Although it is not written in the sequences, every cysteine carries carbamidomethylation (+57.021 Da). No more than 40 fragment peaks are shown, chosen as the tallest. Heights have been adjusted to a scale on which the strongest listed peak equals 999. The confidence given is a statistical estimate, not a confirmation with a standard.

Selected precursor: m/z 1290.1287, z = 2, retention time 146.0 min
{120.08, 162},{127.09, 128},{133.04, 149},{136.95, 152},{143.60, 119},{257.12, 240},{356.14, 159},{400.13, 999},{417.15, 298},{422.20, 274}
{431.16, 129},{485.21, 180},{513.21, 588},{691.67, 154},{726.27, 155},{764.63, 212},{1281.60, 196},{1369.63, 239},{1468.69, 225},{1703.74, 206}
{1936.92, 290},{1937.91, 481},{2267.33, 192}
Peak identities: imm(C(cam)) 133.04; b2 257.12; int. PEE 356.14; b3-NH3 400.13; b3 417.15; b4-NH3 513.21; prec-NH3^2 1281.60; y12 1369.63; y13 1468.69; y17 1936.92
ID: QQCILPEEIVASLLEDENTYSK
Estimated probability: 60%
Runners-up: other (prob. 40%)
Precursor neutral mass: 2578.243 Da

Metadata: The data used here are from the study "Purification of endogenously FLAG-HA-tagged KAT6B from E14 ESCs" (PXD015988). The sample was taken from Mus musculus. Conditions of this sample: strain: E14 embryonic stem cells; material: nuclear extract; genotype: endogenous N-terminal FLAG-HA-tagged Kat6b; treatment: FLAG affinity purification, bait KAT6B; extract: anti-FLAG pull-down eluate, in-gel trypsin digest. Digestion: trypsin. For these measurements the instrument was Orbitrap Fusion Lumos and fragmentation was done by HCD.